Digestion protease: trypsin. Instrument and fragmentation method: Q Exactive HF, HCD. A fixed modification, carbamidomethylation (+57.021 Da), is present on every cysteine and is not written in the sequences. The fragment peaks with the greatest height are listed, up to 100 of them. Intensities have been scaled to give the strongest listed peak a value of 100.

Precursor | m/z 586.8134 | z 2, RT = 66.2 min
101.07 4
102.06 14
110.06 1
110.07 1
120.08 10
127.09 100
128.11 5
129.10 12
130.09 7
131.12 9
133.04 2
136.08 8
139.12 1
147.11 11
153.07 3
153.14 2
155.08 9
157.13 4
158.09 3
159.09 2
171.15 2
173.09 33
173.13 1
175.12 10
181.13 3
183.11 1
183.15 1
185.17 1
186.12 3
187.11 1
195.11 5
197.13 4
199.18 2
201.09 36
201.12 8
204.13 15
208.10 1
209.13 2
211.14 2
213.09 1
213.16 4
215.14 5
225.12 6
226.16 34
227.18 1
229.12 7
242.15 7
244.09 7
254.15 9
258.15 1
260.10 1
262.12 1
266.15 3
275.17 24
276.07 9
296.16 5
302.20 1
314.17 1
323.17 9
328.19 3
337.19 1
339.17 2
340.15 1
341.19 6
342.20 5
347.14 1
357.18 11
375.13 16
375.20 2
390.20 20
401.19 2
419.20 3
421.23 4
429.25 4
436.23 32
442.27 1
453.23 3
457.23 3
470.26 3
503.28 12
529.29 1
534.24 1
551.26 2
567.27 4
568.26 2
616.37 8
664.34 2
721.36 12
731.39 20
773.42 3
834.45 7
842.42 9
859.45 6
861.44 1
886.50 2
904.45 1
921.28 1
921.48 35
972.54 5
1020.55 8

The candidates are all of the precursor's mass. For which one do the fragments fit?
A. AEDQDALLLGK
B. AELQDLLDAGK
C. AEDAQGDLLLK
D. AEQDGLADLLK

Chosen: B (AELQDLLDAGK). Counting the matched b and y ions gives 4 for A, 11 for B, 3 for C and 3 for D.

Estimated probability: 99%
Matched peaks: 201.09 is b2, 173.09 is a2, 275.17 is y3, 731.39 is y7, 390.20 is y4, 204.13 is y2, 102.06 is imm. E, 503.28 is y5, 129.10 is y1-H2O, 357.18 is internal LQD, 147.11 is y1, 842.42 is y8-NH3, 616.37 is y6, 130.09 is y1-NH3, 244.09 is internal DAG, 859.45 is y8, 342.20 is internal DLL, 972.54 is y9, 296.16 is b3-H2O, 101.07 is imm. Q, 421.23 is y8-H2O²⁺, 457.23 is internal DLLD, 186.12 is y2-H2O, 470.26 is internal LQDL, 258.15 is y3-NH3, 187.11 is y2-NH3, 314.17 is b3